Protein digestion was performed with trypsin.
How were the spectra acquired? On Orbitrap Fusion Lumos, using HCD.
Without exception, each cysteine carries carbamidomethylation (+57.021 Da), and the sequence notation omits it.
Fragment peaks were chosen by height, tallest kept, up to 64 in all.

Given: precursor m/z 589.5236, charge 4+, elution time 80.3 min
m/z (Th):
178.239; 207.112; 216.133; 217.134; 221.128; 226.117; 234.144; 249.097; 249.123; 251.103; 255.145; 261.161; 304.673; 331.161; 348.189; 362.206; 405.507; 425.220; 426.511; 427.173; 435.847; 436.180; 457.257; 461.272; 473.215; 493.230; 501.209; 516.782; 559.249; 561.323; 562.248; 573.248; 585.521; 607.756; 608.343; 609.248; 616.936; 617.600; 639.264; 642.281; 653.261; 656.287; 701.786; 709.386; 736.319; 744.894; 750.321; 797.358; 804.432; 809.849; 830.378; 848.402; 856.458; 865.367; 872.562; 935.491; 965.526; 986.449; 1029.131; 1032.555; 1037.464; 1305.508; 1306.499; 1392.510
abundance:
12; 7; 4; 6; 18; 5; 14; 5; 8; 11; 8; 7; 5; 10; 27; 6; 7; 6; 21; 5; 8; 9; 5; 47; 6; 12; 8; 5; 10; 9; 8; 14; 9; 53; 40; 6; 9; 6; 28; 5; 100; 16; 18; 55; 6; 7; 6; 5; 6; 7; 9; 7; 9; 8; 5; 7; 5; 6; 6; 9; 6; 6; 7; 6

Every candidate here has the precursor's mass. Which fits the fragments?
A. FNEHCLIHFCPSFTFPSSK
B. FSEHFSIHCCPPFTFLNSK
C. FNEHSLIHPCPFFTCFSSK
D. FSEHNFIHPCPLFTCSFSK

Candidate B, FSEHFSIHCCPPFTFLNSK. Matches among the b and y ions: 1 for A, 16 for B, 1 for C and 2 for D.

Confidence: near certain
Marked peaks:
m/z 207.112: a2
m/z 216.133: y2-H2O
m/z 221.128: int. FT-CO
m/z 234.144: y2
m/z 249.123: int. FT
m/z 261.161: int. FL
m/z 304.673: y5²⁺
m/z 331.161: y3-NH3
m/z 348.189: y3
m/z 362.206: int. TFL
m/z 435.847: b10³⁺
m/z 436.180: b10³⁺ isotope
m/z 461.272: y4
m/z 473.215: a4
m/z 493.230: b8²⁺
m/z 501.209: b4
m/z 516.782: y9-H2O²⁺
m/z 573.248: b9²⁺
m/z 608.343: y5
m/z 653.261: b10²⁺
m/z 701.786: b11²⁺
m/z 709.386: y6
m/z 750.321: b12²⁺
m/z 830.378: b7-H2O
m/z 848.402: b7
m/z 856.458: y7
m/z 865.367: b14-H2O²⁺
m/z 935.491: y8-H2O
m/z 1032.555: y9-H2O
m/z 1305.508: b10